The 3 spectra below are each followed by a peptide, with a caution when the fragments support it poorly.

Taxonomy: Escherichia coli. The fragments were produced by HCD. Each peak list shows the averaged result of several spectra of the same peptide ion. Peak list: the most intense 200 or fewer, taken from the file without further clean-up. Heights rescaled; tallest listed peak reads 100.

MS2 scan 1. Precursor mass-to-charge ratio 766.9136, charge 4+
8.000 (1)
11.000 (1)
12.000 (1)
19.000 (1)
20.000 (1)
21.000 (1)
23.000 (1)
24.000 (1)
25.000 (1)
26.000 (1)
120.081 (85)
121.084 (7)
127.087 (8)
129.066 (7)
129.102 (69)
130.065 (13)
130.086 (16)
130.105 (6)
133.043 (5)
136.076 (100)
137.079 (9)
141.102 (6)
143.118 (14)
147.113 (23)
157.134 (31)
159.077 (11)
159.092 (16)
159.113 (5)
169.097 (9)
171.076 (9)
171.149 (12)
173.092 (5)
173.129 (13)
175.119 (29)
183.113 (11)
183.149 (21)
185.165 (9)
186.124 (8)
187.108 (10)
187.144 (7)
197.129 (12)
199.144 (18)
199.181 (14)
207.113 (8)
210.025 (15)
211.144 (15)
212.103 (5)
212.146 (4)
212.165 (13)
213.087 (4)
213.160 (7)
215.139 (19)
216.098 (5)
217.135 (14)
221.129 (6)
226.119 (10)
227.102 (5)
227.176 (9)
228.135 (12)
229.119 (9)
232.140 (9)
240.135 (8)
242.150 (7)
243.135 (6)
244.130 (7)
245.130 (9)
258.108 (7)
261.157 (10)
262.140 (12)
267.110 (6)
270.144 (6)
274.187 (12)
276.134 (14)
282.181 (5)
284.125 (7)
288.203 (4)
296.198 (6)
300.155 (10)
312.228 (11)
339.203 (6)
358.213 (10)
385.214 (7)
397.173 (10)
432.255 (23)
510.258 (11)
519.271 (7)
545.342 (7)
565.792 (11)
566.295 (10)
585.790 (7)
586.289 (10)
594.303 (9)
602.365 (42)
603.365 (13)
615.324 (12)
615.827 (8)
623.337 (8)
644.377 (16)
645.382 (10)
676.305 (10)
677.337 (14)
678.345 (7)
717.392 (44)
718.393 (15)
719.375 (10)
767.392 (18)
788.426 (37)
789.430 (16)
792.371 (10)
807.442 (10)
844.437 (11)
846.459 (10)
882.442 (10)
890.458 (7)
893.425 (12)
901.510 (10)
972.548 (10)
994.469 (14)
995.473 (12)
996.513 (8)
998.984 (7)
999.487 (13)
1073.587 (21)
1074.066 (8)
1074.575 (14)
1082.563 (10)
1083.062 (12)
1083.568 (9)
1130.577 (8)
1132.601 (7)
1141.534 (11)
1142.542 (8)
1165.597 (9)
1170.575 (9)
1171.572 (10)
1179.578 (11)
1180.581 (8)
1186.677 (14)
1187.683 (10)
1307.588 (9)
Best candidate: KWRPQTFADVVGQEHVLTALAN(deam)GLSLGR
Posterior probability: 99%
Peak annotations: imm. F = 120.081 | y7+ = 717.392 | y6+ = 602.365 | y8+ = 788.426 | y1+ = 175.119 | y4+ = 432.255 | y11+ = 1073.587 | y8+ iso1 = 789.430 | imm. W = 159.092 | y7+ iso1 = 718.393 | b19-NH3++ iso1 = 1074.575 | y12+ = 1186.677 | y6+ iso1 = 603.365 | b19++ iso1 = 1083.062 | b10++ = 615.324 | b9++ = 565.792 | b9++ iso1 = 566.295 | y9+ = 901.510 | y10+ = 972.548 | b19++ = 1082.563 | int LAN(deam) = 300.155 | y12+ iso1 = 1187.683 | y2+ = 232.140 | b19++ iso2 = 1083.568 | b9+ = 1130.577 | b19-NH3++ = 1074.066 | b10++ iso1 = 615.827 | b17++ = 996.513 | b15++ = 890.458 | y5+ = 545.342 | imm. F iso1 = 121.084 | int ADVV = 385.214

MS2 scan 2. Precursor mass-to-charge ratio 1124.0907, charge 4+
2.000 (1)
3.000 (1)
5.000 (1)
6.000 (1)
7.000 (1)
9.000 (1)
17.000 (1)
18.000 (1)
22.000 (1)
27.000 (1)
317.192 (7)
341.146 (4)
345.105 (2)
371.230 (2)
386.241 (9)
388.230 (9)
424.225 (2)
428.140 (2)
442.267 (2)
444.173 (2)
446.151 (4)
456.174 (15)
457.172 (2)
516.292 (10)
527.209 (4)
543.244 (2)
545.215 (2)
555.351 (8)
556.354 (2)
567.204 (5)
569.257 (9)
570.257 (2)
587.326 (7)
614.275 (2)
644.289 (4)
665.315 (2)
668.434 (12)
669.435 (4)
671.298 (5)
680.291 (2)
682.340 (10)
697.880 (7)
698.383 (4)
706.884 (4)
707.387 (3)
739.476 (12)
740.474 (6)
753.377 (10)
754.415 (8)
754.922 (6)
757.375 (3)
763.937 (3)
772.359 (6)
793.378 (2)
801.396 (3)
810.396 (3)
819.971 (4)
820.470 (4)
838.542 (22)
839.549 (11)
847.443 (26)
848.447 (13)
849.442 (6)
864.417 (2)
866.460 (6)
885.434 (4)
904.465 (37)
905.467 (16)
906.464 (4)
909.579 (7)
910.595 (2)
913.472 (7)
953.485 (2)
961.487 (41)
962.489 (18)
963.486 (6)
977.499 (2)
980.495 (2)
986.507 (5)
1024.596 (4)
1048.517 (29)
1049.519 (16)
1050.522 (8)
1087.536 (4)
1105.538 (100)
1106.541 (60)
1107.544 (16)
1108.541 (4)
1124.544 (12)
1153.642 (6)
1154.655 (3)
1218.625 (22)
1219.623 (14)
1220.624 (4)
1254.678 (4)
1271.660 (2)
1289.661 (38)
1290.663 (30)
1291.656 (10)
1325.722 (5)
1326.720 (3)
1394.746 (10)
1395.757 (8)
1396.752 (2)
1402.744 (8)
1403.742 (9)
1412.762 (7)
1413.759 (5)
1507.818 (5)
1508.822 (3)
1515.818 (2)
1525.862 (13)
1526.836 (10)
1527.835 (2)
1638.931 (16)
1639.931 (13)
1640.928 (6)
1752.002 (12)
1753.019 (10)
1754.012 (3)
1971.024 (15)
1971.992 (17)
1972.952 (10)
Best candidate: KLEALLAVADETASLIITGN(deam)GDVVQPENDLIAIGSGGPYAQAAAR
Posterior probability: 50%
Also possible: KLEALLAVADETASLIITGNGDVVQPEN(deam)DLIAIGSGGPYAQAAAR, 50%
Localization is not certain.
Peak annotations (first sequence): y12+ = 1105.538 | y12+ iso1 = 1106.541 | y10+ = 961.487 | y14+ = 1289.661 | y9+ = 904.465 | y14+ iso1 = 1290.663 | y11+ = 1048.517 | y8+ = 847.443 | b8+ = 838.542 | y13+ = 1218.625 | y10+ iso1 = 962.489 | y9+ iso1 = 905.467 | y12+ iso2 = 1107.544 | y11+ iso1 = 1049.519 | b16+ = 1638.931 | int PEND = 456.174 | y13+ iso1 = 1219.623 | b16+ iso1 = 1639.931 | b15+ = 1525.862 | y8+ iso1 = 848.447 | b7+ = 739.476 | b17+ = 1752.002 | b6+ = 668.434 | b8+ iso1 = 839.549 | b14-H2O+ = 1394.746 | b17+ iso1 = 1753.019 | y5+ = 516.292 | y14+ iso2 = 1291.656 | int PENDLI = 682.340 | y4+ = 388.230 | int PENDL = 569.257 | y15+ iso1 = 1403.742 | y15+ = 1402.744 | b15-H2O++ = 754.415 | b14-H2O+ iso1 = 1395.757 | y11+ iso2 = 1050.522 | b5+ = 555.351 | y3+ = 317.192 | b14+ = 1412.762 | b9+ = 909.579 | b14-H2O++ = 697.880 | y6+ = 587.326 | b11+ = 1153.642 | b7+ iso1 = 740.474 | b15-H2O++ iso1 = 754.922 | b16+ iso2 = 1640.928 | y10+ iso2 = 963.486 | y8+ iso2 = 849.442 | b13+ = 1325.722 | b14+ iso1 = 1413.759 | b14++ = 706.884 | int PEN = 341.146 | b6+ iso1 = 669.435 | y12-H2O+ = 1087.536 | y13+ iso2 = 1220.624 | b16++ = 819.971 | b10+ = 1024.596 | b16++ iso1 = 820.470 | b14-H2O++ iso1 = 698.383 | y9+ iso2 = 906.464 | y12+ iso3 = 1108.541 | b17+ iso2 = 1754.012 | b11+ iso1 = 1154.655 | b13+ iso1 = 1326.720 | b14++ iso1 = 707.387 | b4+ = 442.267 | int PENDL iso1 = 570.257 | y8++ = 424.225 | y16+ = 1515.818 | int PEND iso1 = 457.172 | b14-H2O+ iso2 = 1396.752 | y20-NH3++ = 977.499 | b9+ iso1 = 910.595 | b3+ = 371.230 | b5+ iso1 = 556.354 | y14-H2O+ = 1271.660 | int GN(deam)GD = 345.105

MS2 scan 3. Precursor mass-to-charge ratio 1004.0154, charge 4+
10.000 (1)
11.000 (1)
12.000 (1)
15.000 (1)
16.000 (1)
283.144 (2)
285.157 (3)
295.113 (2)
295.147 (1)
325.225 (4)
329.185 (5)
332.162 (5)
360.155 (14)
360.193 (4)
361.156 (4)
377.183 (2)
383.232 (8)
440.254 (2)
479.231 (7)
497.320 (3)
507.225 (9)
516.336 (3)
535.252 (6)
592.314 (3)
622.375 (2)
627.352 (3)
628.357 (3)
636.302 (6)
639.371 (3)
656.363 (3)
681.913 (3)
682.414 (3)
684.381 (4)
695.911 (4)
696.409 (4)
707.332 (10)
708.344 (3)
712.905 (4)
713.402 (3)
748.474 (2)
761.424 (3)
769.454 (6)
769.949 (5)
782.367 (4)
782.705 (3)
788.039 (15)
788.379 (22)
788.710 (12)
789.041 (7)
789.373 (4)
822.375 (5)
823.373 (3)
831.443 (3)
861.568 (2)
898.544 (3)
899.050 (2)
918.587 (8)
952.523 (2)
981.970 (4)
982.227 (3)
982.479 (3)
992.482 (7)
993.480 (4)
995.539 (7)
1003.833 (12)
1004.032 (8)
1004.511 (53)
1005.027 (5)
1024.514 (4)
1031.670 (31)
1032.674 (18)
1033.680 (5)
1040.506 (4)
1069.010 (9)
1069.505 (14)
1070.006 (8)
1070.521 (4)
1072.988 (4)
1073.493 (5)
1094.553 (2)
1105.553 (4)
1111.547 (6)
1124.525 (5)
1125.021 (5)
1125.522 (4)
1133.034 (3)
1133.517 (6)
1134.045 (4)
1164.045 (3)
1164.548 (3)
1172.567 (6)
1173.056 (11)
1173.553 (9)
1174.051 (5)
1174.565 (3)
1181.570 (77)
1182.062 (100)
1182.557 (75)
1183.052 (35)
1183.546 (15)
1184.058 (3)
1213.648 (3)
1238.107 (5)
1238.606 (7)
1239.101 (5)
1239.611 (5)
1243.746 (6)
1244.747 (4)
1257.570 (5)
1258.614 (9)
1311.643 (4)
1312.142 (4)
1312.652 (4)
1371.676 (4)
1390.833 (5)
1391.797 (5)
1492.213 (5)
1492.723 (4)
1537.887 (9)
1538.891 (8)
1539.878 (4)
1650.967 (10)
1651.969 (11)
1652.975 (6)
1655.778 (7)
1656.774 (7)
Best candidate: KPVPVLNIGLPDFFIPQ(deam)GTQEEMRAELGLDATGMEAK
Posterior probability: 60%
Also possible: KPVPVLNIGLPDFFIPQGTQ(deam)EEMRAELGLDATGMEAK, 30%; KPVPVLNIGLPDFFIPQGTQEEMR(cit)AELGLDATGMEAK, 5%
Localization is not certain.
Peak annotations (first sequence): b10+ = 1031.670 | b10+ iso1 = 1032.674 | int PDF = 360.155 | y20++ iso1 = 1069.505 | b15+ iso1 = 1651.969 | y22-H2O++ = 1173.056 | y7+ = 707.332 | b15+ = 1650.967 | b14+ = 1537.887 | int PDFF = 507.225 | y22-H2O++ iso1 = 1173.553 | y20++ = 1069.010 | y20++ iso2 = 1070.006 | b14+ iso1 = 1538.891 | parent++++ = 1004.032 | b9+ = 918.587 | y10+ = 992.482 | y5+ = 535.252 | b12+ = 1243.746 | b15+ iso2 = 1652.975 | b14++ = 769.454 | y6+ = 636.302 | y21++ = 1133.517 | b14++ iso1 = 769.949 | b10+ iso2 = 1033.680 | b13+ = 1390.833 | y3-H2O+ = 329.185 | y22-H2O++ iso2 = 1174.051 | y21-H2O++ iso1 = 1125.021 | y21-H2O++ = 1124.525 | y8+ = 822.375 | y11+ = 1105.553 | b14+ iso2 = 1539.878 | b3+ = 325.225 | y21-H2O++ iso2 = 1125.522 | b13++ = 695.911 | b12+ iso1 = 1244.747 | y19++ = 1040.506 | int ATGM = 361.156 | y10+ iso1 = 993.480 | b13++ iso1 = 696.409 | y20++ iso3 = 1070.521 | b10++ = 516.336 | int NIG = 285.157 | y7+ iso1 = 708.344 | y8+ iso1 = 823.373 | y22-H2O++ iso3 = 1174.565 | b7+ = 748.474 | b8+ = 861.568 | b12++ = 622.375